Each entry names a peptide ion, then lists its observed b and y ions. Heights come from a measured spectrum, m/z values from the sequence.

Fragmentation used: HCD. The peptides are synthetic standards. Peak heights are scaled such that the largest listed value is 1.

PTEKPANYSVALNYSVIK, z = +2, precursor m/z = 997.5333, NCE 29
147.113[0.050] y1
199.108[0.050] b2
260.197[0.100] y2
328.150[0.150] b3
359.265[0.040] y3
446.297[0.080] y4
456.245[0.300] b4
553.298[0.020] b5
579.793[0.040] b11^2
609.361[0.050] y5
624.335[0.040] b6
693.357[0.040] b13^2
723.404[0.070] y6
738.378[0.050] b7
769.914[0.080] y14^2
774.888[0.050] b14^2
818.404[0.040] b15^2
833.962[0.200] y15^2
836.488[0.030] y7
867.938[0.040] b16^2
898.483[0.080] y16^2
901.441[0.050] b8
907.525[0.100] y8
924.481[0.030] b17^2
949.007[0.060] y17^2
1006.593[0.040] y9
1087.542[0.060] b10
1093.625[0.140] y10
1158.579[0.040] b11
1256.688[0.080] y11
1271.663[0.060] b12
1370.731[0.060] y12
1385.706[0.020] b13
1441.769[0.060] y13
1538.821[1.000] y14
1548.769[0.030] b14
1635.801[0.020] b15
1666.916[0.020] y15
1734.870[0.050] b16

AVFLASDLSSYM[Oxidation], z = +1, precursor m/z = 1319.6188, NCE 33
166.053[0.370] y1
171.113[0.170] b2
318.181[1.000] b3
329.117[0.420] y2
416.149[0.110] y3
431.265[0.450] b4
502.302[0.300] b5
503.181[0.090] y4
589.334[0.060] b6
616.265[0.040] y5
704.361[0.150] b7
817.445[0.050] b8

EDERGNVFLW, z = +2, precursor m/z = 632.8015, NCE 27
205.097[0.950] y1
318.181[0.500] y2
400.680[0.060] b7^2
474.215[0.070] b8^2
530.221[0.040] b4
701.285[0.050] b6
800.353[0.340] b7
947.422[0.960] b8
1060.506[1.000] b9

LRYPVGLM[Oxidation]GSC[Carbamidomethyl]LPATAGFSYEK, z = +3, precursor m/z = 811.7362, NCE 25
147.113[0.057] y1
270.192[0.057] b2
473.763[0.076] b8^2
526.251[0.038] y4
535.761[0.396] y10^2
545.789[0.057] b10^2
592.303[0.057] y11^2
625.805[0.132] b11^2
629.377[0.038] b5
682.347[0.170] b12^2
686.398[0.038] b6
730.341[0.132] y6
799.482[0.057] b7
801.378[0.057] y7
902.425[0.094] y8
946.518[0.076] b8
973.463[0.132] y9
1070.515[1.000] y10
1090.571[0.094] b10
1183.599[0.057] y11
1250.602[0.094] b11
1343.630[0.038] y12
1363.686[0.151] b12
1487.683[0.038] y14

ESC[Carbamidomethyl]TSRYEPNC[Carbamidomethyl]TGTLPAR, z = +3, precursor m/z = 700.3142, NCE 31
175.119[0.180] y1
217.082[0.040] b2
343.209[0.570] y3
456.293[0.190] y4
495.245[0.310] y9^2
543.772[0.540] y10^2
557.341[0.230] y5
614.362[0.970] y6
692.766[0.080] b11^2
715.410[0.600] y7
721.293[0.260] b6
767.875[0.050] y13^2
811.391[0.080] y14^2
861.915[0.080] y15^2
875.440[0.380] y8
884.357[0.310] b7
941.930[0.140] y16^2
989.483[0.190] y9
1013.399[1.000] b8
1086.536[0.530] y10
1224.495[0.120] b10

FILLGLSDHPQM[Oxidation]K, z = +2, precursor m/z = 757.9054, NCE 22
147.113[0.060] y1
261.160[0.490] b2
294.148[0.060] y2
374.244[0.690] b3
422.207[0.030] y3
487.328[0.200] b4
514.745[0.090] y9^2
519.260[0.550] y4
544.349[0.160] b5
571.287[0.350] y10^2
627.829[1.000] y11^2
656.318[0.240] y5
657.433[0.150] b6
684.371[0.080] y12^2
684.853[0.060] b12^2
744.465[0.060] b7
771.345[0.120] y6
858.377[0.380] y7
971.461[0.180] y8
996.551[0.340] b9
1028.483[0.800] y9
1141.567[0.320] y10
1221.663[0.040] b11
1254.651[0.210] y11
1368.698[0.050] b12

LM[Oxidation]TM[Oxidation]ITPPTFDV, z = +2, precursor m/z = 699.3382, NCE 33
118.086[0.050] y1
233.113[0.210] y2
261.127[0.100] b2
362.174[0.220] b3
380.182[0.050] y3
509.210[0.140] b4
578.282[0.130] y5
622.294[0.070] b5
675.335[1.000] y6
723.342[0.160] b6
776.383[0.050] y7
820.394[0.020] b7
1018.495[0.050] b9
1165.563[0.020] b10

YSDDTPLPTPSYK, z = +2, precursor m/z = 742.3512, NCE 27
147.113[0.030] y1
251.103[0.120] b2
310.176[0.020] y2
366.130[0.060] b3
397.208[0.020] y3
451.753[0.040] y8^2
481.157[0.110] b4
494.261[0.250] y4
502.277[0.020] y9^2
582.204[0.210] b5
595.309[0.030] y5
679.257[0.020] b6
692.361[0.460] y6
792.341[0.050] b7
805.445[0.050] y7
902.498[1.000] y8
990.441[0.020] b9
1003.546[0.110] y9
1118.573[0.070] y10
1233.600[0.140] y11
1320.632[0.070] y12

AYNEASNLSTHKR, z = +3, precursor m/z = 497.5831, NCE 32
175.119[0.180] y1
235.108[0.250] b2
271.164[0.020] y4^2
303.214[0.080] y2
314.680[0.030] y5^2
349.151[0.050] b3
371.222[0.040] y6^2
428.243[0.100] y7^2
440.273[0.090] y3
471.759[0.370] y8^2
478.193[0.020] b4
507.278[0.530] y9^2
541.320[0.170] y4
571.799[0.330] y10^2
628.353[0.540] y5
628.821[1.000] y11^2
710.352[0.110] y12^2
741.437[0.180] y6
855.480[0.180] y7
942.512[0.330] y8
1013.549[0.250] y9
1142.591[0.020] y10

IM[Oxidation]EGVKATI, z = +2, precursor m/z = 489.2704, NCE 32
132.102[0.611] y1
233.150[0.611] y2
261.127[0.972] b2
304.187[0.028] y3
373.199[0.056] b7^2
390.169[0.194] b3
423.723[0.250] b8^2
432.282[0.806] y4
432.728[0.583] y8^2
447.191[0.167] b4
531.350[0.139] y5
546.259[0.194] b5
588.372[0.611] y6
674.354[0.056] b6
717.414[1.000] y7
745.391[0.167] b7
846.439[0.194] b8
864.450[0.667] y8